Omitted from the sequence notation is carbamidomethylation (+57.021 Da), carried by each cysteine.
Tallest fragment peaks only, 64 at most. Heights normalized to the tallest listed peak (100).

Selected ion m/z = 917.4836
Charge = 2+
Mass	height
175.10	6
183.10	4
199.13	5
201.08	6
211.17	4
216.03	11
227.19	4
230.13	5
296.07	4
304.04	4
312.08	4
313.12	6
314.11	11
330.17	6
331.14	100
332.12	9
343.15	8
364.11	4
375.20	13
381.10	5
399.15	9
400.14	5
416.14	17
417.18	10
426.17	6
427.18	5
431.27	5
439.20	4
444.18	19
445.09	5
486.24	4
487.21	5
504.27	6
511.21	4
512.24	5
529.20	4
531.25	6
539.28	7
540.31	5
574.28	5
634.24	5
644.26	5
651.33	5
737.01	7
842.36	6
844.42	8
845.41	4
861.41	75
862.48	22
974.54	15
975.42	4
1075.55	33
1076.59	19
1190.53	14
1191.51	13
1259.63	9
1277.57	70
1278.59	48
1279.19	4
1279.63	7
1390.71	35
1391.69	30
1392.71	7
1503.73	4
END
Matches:
* TNDIISDTLPLFESLR (99%)
Molecular formula: C81H132N20O28 | Monoisotopic mass: 1832.9520 Da | Cleavages seen: 12 of 15 | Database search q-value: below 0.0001 | Protein match: Monooxygenase, FAD-binding (Tery_4265, Q10WW2) | Location: 375-390 | Precursor neutral mass: 1832.953 Da | Order not fixed by the main ion series: T1-N2, P10-L11, S14-L15
Peak annotations: 175.10 y1 | 375.20 y3 | 504.27 y4 | 651.33 y5 | 861.41 y7 | 974.54 y8 | 1075.55 y9 | 1190.53 y10 | 1277.57 y11 | 1390.71 y12 | 1503.73 y13 | 216.03 b2 | 331.14 b3 | 444.18 b4 | 644.26 b6 | 486.24 y4-H2O | 487.21 y4-NH3 | 634.24 y5-NH3 | 844.42 y7-NH3 | 1259.63 y11-H2O | 199.13 b2-NH3 | 313.12 b3-H2O | 314.11 b3-NH3 | 426.17 b4-H2O | 539.28 b5-H2O | 842.36 b8-H2O | 416.14 a4 | 529.20 a5 | 445.09 b4 iso1 | 845.41 y7-NH3 iso1 | 862.48 y7 iso1 | 975.42 y8 iso1 | 1076.59 y9 iso1 | 1191.51 y10 iso1 | 1278.59 y11 iso1 | 1391.69 y12 iso1

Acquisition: Sample organism: Trichodesmium erythraeum IMS101. Experimental condition: strain: IMS101. The sample was digested using trypsin. Instrument of acquisition: Orbitrap Fusion. Fragment m/z values are accurate only to about 0.5.